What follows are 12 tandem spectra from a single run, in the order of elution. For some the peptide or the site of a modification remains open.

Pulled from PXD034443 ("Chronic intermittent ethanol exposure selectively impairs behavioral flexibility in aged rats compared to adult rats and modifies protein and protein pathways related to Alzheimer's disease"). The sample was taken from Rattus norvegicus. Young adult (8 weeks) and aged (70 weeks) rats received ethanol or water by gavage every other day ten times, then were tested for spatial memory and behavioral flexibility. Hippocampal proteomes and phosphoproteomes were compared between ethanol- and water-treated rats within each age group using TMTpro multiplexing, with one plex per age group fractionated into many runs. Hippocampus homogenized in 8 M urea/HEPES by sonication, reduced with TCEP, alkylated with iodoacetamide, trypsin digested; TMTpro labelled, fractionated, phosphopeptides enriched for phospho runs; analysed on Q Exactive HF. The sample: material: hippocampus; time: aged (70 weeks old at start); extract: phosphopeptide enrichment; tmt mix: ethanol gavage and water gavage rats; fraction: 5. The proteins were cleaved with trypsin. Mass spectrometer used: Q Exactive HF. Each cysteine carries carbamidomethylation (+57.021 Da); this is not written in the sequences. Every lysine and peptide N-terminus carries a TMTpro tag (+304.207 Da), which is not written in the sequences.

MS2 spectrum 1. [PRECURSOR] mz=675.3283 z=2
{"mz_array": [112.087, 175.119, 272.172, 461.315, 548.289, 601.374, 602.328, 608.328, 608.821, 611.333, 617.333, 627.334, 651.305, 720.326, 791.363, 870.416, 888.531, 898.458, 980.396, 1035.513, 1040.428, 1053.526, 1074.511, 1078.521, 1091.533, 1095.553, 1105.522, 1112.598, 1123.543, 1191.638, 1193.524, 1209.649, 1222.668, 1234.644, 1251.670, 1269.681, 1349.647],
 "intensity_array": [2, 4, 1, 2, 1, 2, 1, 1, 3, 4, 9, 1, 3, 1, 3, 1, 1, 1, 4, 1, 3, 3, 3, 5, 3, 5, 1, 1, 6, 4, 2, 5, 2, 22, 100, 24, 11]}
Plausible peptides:
* RAS[+79.9663]SSGSASR [85%]
Modifications: phosphorylation on S3 | Calculated mass: 1348.6421 Da
Identified fragments: 112.087: R-NH3 immonium, 175.119: y1, 461.315: b1, 601.374: b3-H3PO4, 651.305: y7, 720.326: y8-H3PO4, 791.363: y9-H3PO4, 1349.647: precursor

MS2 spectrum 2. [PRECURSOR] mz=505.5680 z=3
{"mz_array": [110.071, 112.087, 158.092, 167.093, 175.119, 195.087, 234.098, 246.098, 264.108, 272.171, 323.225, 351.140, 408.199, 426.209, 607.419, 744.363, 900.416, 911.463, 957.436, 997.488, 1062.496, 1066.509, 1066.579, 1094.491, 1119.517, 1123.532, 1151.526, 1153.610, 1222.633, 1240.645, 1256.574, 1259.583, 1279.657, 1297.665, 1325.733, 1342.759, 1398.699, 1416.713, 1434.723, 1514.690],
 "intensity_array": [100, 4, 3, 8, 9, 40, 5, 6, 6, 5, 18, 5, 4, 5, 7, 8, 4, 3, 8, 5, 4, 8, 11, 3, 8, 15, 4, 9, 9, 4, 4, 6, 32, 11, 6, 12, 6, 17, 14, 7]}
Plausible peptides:
* HGSS[+79.9663]PSTGASSR [10%]
* HGSSPSTGASS[+79.9663]R [10%]
* HGSSPS[+79.9663]TGASSR [10%]
* HGSSPSTGAS[+79.9663]SR [10%]
Identified fragments, taking the likeliest candidate: 110.071: H immonium, 112.087: R-NH3 immonium, 158.092: y1-NH3, 175.119: y1, 744.363: y8-H2O, 997.488: b8-H3PO4, 1514.690: precursor

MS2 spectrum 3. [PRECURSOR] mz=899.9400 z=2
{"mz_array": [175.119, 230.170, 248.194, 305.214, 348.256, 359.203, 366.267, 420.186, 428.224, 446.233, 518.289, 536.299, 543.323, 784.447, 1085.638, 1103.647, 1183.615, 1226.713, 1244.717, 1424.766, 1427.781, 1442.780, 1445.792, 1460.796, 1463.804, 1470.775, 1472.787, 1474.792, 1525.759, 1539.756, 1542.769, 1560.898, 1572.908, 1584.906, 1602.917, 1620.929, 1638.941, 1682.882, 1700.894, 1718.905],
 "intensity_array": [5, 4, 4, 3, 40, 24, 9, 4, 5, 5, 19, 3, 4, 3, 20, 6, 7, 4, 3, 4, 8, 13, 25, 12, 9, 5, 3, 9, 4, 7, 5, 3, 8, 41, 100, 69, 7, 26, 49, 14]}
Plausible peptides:
* GSS[+79.9663]PKQS[+79.9663]PSR [85%]
Modifications: phosphorylation on S3 and phosphorylation on S7 | Calculated mass: 1797.8673 Da
Identified fragments: 175.119: y1, 305.214: tag ion, 359.203: y3, 428.224: y4-H3PO4, 518.289: b3-H3PO4, 543.323: y7-H3PO4²⁺, 1085.638: y7-H3PO4, 1183.615: y7

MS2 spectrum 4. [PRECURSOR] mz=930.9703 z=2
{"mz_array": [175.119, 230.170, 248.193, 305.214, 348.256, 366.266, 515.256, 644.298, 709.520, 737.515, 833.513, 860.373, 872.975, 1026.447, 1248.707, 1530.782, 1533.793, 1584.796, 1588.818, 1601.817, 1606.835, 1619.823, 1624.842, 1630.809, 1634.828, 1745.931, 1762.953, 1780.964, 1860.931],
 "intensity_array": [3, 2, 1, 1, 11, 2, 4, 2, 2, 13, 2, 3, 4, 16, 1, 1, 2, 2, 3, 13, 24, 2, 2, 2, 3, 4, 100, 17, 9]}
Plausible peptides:
* KPS[+79.9663]SEEGGPER [95%]
Modifications: phosphorylation on S3 | Calculated mass: 1859.9276 Da
Identified fragments: 175.119: y1, 305.214: tag ion, 515.256: y5, 644.298: y6, 709.520: a1, 737.515: b1, 860.373: y8, 1026.447: y10-H3PO4, 1248.707: b6-H3PO4, 1860.931: precursor

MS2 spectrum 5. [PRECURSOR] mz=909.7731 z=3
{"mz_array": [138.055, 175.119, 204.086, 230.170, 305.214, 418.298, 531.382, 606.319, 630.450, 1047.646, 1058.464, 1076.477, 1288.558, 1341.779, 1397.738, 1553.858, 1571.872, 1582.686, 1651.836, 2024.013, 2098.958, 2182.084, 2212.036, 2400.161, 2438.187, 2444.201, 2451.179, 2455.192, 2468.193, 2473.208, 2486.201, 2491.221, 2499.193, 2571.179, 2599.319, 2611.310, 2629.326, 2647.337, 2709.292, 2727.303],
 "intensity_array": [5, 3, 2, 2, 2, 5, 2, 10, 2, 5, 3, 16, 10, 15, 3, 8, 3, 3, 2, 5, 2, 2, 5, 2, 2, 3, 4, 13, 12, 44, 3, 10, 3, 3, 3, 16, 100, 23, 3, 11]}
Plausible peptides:
* ILVSSSRPQS[+79.9663]PDHMSDASVSSR [90%]
Modifications: phosphorylation on S10 | Calculated mass: 2726.3019 Da
Identified fragments: 175.119: y1, 305.214: tag ion, 418.298: b1, 531.382: b2, 606.319: y6, 630.450: b3, 1047.646: b7, 1058.464: y10-H2O, 1076.477: y10, 1288.558: y12, 1341.779: b10-H3PO4, 1553.858: b12-H3PO4, 1582.686: y15-H3PO4, 1651.836: b12, 2024.013: b16-H3PO4, 2098.958: y20-H3PO4, 2182.084: b18-H3PO4, 2212.036: y21-H3PO4, 2727.303: precursor

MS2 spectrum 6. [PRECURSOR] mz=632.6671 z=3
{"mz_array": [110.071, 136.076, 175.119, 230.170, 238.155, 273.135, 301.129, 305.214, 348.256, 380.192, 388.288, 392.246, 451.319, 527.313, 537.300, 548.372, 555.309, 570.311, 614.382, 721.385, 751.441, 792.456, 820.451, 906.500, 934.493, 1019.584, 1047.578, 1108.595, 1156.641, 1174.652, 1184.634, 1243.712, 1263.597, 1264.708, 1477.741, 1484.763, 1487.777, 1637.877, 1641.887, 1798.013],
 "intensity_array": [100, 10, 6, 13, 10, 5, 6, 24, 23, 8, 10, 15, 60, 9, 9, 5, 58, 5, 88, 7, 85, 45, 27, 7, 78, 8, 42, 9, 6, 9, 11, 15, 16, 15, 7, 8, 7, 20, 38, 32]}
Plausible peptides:
* SYPS[+79.9663]VNIHYK [99%]
Modifications: phosphorylation on S4 | Calculated mass: 1894.9839 Da
Identified fragments: 110.071: H immonium, 136.076: Y immonium, 273.135: internal-HY-CO, 301.129: internal-HY, 305.214: tag ion, 392.246: b1, 451.319: y1, 527.313: a2, 537.300: b2-H2O, 555.309: b2, 614.382: y2, 721.385: b4-H3PO4, 751.441: y3, 820.451: b5-H3PO4, 934.493: b6-H3PO4, 1047.578: b7-H3PO4, 1184.634: b8-H3PO4, 1243.712: y8-H3PO4

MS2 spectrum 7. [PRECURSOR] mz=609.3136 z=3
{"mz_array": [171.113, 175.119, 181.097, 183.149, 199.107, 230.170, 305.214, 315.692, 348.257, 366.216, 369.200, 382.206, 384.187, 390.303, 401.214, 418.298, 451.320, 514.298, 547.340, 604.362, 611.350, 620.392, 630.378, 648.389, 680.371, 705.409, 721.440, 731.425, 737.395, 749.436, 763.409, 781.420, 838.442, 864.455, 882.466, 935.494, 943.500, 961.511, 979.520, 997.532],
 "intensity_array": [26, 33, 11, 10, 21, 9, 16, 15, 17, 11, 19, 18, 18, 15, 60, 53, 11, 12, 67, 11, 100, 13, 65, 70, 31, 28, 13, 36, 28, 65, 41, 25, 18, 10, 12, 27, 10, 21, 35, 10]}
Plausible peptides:
* LETTPTTS[+79.9663]PLPER [95%]
Modifications: phosphorylation on S8 | Calculated mass: 1824.9195 Da
Identified fragments: 171.113: internal-TP-CO, 175.119: y1, 181.097: internal-TP-H2O, 199.107: internal-TP, 305.214: tag ion, 384.187: y3-NH3, 390.303: a1, 401.214: y3, 418.298: b1, 514.298: y4, 547.340: b2, 611.350: y5, 620.392: a3, 630.378: b3-H2O, 648.389: b3, 680.371: y6-H3PO4, 721.440: a4, 731.425: b4-H2O, 749.436: b4, 781.420: y7-H3PO4, 882.466: y8-H3PO4, 979.520: y9-H3PO4

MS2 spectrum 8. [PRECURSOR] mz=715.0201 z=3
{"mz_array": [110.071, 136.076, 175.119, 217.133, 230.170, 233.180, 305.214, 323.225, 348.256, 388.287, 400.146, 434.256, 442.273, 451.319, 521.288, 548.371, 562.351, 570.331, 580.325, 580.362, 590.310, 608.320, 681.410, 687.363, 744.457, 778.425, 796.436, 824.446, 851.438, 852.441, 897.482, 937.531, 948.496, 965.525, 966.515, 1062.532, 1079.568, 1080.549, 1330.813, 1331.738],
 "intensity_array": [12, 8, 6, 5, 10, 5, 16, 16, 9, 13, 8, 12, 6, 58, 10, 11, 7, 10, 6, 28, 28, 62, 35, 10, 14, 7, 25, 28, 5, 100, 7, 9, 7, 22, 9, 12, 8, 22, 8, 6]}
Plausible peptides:
* ESSPFINS[+79.9663]TDTEK [95%]
Modifications: phosphorylation on S8 | Calculated mass: 2142.0379 Da
Identified fragments: 305.214: tag ion, 434.256: b1, 451.319: y1, 521.288: b2, 562.351: y2-H2O, 580.325: a3, 580.362: y2, 590.310: b3-H2O, 608.320: b3, 681.410: y3, 687.363: b4-H2O, 778.425: y4-H2O, 796.436: y4, 824.446: a5, 852.441: b5, 897.482: y5, 937.531: a6, 965.525: b6, 1062.532: b7-NH3, 1079.568: b7, 1080.549: y7-H3PO4

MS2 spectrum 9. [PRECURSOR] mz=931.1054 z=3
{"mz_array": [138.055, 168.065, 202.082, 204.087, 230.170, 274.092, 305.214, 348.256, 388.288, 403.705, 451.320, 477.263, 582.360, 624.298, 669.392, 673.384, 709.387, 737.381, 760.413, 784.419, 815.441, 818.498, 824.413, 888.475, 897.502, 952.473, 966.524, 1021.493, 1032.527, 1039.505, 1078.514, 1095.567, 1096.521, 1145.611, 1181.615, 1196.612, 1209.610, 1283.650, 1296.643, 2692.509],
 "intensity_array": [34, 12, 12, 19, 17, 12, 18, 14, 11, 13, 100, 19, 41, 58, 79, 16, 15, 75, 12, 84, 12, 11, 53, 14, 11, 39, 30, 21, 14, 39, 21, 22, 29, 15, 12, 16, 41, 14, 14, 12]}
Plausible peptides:
* GDM[+15.9949]ISQSGLSNSTES[+79.9663]LDSMK [95%]
Modifications: oxidation on M3 and phosphorylation on S15 | Calculated mass: 2790.2950 Da
Identified fragments: 202.082: internal-SN, 305.214: tag ion, 451.320: y1, 477.263: b2, 582.360: y2, 624.298: b3, 669.392: y3, 673.384: b4-CH4SO, 709.387: a4, 737.381: b4, 760.413: b5-CH4SO, 784.419: y4, 824.413: b5, 888.475: b6-CH4SO, 897.502: y5, 952.473: b6, 966.524: y6-H3PO4, 1021.493: b7-H2O, 1032.527: b8-CH4SO, 1039.505: b7, 1078.514: b8-H2O, 1095.567: y7-H3PO4, 1096.521: b8, 1145.611: b9-CH4SO, 1181.615: a9, 1196.612: y8-H3PO4, 1209.610: b9, 1283.650: y9-H3PO4, 1296.643: b10

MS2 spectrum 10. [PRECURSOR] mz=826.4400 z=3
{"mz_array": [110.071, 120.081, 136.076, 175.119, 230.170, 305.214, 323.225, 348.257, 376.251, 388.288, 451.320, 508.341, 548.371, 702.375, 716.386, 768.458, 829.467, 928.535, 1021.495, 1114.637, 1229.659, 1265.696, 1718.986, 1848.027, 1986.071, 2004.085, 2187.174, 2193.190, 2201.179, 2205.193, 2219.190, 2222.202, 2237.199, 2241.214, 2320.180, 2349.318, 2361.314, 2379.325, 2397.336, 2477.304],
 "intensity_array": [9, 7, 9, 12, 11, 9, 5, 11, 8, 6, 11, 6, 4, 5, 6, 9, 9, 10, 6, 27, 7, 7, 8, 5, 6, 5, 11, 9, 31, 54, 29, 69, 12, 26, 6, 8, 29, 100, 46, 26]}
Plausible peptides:
* AS[+79.9663]SEGKDSVVLQNIWR [50%]
* ASS[+79.9663]EGKDSVVLQNIWR [45%]
Identified fragments, taking the likeliest candidate: 175.119: y1, 305.214: tag ion, 348.257: a1, 376.251: b1, 716.386: y5, 829.467: y6, 928.535: y7, 1114.637: y9, 1229.659: y10, 1265.696: b7-H3PO4, 1718.986: y12, 1848.027: y13, 2004.085: y15-H3PO4, 2477.304: precursor

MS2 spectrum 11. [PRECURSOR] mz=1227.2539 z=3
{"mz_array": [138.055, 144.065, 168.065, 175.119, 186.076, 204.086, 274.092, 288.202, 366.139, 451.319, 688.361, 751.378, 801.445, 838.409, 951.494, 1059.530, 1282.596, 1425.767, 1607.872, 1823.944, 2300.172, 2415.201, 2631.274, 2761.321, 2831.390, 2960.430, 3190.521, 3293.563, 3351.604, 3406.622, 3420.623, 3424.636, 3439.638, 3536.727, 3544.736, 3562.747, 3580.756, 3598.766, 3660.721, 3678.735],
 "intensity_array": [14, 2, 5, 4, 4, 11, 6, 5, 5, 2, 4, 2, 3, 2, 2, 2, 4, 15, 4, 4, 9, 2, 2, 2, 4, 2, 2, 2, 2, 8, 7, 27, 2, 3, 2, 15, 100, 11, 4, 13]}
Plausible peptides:
* STEESLSEDVFTESELS[+79.9663]PIREELPSSELR [95%]
Modifications: phosphorylation on S17 | Calculated mass: 3678.7362 Da
Identified fragments: 175.119: y1, 288.202: y2, 688.361: y6, 751.378: b4, 801.445: y7, 838.409: b5, 951.494: b6, 1059.530: y9, 1282.596: b9, 1425.767: y12, 1607.872: y14-H3PO4, 1823.944: y16-H3PO4, 2300.172: y20-H3PO4, 2415.201: y21-H3PO4, 2631.274: y23-H3PO4, 2831.390: y25-H3PO4, 2960.430: y26-H3PO4, 3190.521: y28-H3PO4

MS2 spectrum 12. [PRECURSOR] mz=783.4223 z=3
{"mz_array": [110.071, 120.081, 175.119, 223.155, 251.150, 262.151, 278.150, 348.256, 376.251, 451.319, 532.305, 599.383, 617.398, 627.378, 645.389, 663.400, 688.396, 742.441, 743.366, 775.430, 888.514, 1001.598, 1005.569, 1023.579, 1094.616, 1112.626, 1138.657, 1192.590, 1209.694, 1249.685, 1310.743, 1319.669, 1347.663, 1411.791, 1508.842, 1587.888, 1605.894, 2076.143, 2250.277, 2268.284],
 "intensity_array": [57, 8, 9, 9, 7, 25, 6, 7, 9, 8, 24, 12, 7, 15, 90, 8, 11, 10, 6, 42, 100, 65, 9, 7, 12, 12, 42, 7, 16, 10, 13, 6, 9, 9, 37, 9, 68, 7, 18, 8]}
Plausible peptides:
* AS[+79.9663]SLPPTTAHILSALLESR [50%]
* ASS[+79.9663]LPPTTAHILSALLESR [50%]
Identified fragments, taking the likeliest candidate: 110.071: H immonium, 175.119: y1, 223.155: internal-HI-CO, 251.150: internal-HI, 262.151: y2, 348.256: a1, 376.251: b1, 532.305: b3-H3PO4, 645.389: b4-H3PO4, 688.396: y6, 742.441: b5-H3PO4, 743.366: b4, 775.430: y7, 888.514: y8, 1001.598: y9, 1112.626: b9-H3PO4, 1138.657: y10, 1192.590: b9-H2O, 1209.694: y11, 1249.685: b10-H3PO4, 1310.743: y12, 1319.669: a10, 1347.663: b10, 1411.791: y13, 1508.842: y14, 1587.888: y15-H2O, 1605.894: y15